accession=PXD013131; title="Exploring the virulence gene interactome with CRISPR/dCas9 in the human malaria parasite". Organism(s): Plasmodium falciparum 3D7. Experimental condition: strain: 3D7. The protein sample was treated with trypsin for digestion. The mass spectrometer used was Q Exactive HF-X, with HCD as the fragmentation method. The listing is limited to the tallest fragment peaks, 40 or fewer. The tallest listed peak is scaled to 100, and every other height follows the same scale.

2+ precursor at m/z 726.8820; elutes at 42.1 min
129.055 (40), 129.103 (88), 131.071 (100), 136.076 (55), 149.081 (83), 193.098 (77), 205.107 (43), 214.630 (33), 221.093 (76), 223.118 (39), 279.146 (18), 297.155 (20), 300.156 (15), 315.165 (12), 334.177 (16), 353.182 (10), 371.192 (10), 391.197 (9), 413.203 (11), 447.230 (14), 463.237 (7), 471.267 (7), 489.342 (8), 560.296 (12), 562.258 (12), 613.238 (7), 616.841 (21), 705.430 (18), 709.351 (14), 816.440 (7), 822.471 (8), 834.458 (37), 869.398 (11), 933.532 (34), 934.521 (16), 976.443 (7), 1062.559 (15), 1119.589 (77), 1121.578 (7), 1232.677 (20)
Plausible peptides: {"GYLGEVESETIKK": 0.99}
PTMs: none
Precursor mass error: -0.9 ppm
Share of listed intensity explained: 51%
Bonds covered: 6 of 12
Observed mass: 1451.749 Da
Order not fixed by the main ion series: G1-Y2, E7-E9, T10-K13
Matched peaks: 129.103 y1-H2O | 1119.589 y10 | 193.098 a2 | 221.093 b2 | 136.076 Y immonium | 834.458 y7 | 933.532 y8 | 616.841 y11 2+ | 1232.677 y11 | 334.177 b3 | 300.156 int(LGE) | 1062.559 y9 | 560.296 y10 2+ | 391.197 b4 | 489.342 y4 | 816.440 y7-H2O